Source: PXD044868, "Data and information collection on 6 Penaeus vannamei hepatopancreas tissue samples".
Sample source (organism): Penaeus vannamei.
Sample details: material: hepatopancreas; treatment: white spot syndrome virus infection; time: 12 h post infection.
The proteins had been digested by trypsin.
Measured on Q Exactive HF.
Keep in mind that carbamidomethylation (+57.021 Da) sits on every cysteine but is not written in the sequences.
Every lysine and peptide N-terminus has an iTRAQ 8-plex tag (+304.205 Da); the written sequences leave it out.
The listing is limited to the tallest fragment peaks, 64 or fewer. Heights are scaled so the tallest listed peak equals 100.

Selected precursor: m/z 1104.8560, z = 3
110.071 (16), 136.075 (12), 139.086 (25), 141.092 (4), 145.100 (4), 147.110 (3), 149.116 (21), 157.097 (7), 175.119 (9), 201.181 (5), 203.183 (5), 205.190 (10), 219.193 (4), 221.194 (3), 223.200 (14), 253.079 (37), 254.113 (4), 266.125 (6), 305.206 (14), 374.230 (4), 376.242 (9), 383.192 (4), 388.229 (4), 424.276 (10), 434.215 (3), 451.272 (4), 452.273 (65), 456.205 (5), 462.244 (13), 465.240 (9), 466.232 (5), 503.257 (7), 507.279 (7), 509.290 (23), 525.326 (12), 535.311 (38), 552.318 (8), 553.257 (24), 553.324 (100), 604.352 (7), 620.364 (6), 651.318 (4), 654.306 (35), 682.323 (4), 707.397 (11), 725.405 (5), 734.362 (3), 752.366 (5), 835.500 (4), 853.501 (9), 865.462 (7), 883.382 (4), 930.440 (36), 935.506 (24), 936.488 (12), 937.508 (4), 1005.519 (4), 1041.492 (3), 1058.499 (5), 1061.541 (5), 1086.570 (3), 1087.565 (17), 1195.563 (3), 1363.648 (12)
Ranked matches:
1) CWTLASQQDTGYYAPAHQPGAAGDWTR, 90%
Mods: only the fixed ones
Elemental formula: C139[13C]7H210N41[15N]O45S
Precursor mass error: +3.0 ppm
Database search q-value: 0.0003
Order not shown by the fragments: S6-A14, P15-A16, P19-D24, W25-T26
Annotated peaks:
110.071 16 H immonium
136.075 12 Y immonium
139.086 25 ?
141.092 4 ?
145.100 4 ?
147.110 3 ?
149.116 21 ?
157.097 7 ?
175.119 9 y1
201.181 5 ?
203.183 5 ?
205.190 10 ?
219.193 4 ?
221.194 3 ?
223.200 14 ?
253.079 37 ?
254.113 4 ?
266.125 6 ?
305.206 14 ?
374.230 4 ?
376.242 9 ?
383.192 4 ?
388.229 4 ?
424.276 10 ?
434.215 3 ?
451.272 4 ?
452.273 65 ?
456.205 5 ?
462.244 13 y3
465.240 9 b1
466.232 5 ?
503.257 7 ?
507.279 7 ?
509.290 23 ?
525.326 12 ?
535.311 38 ?
552.318 8 ?
553.257 24 ?
553.324 100 ?
604.352 7 ?
620.364 6 ?
651.318 4 b2
654.306 35 ?
682.323 4 y13++
707.397 11 ?
725.405 5 ?
734.362 3 b3-H2O
752.366 5 b3
835.500 4 ?
853.501 9 ?
865.462 7 b4
883.382 4 ?
930.440 36 y9
935.506 24 ?
936.488 12 b5
937.508 4 ?
1005.519 4 b6-H2O
1041.492 3 ?
1058.499 5 y10
1061.541 5 ?
1086.570 3 ?
1087.565 17 ?
1195.563 3 y11
1363.648 12 y13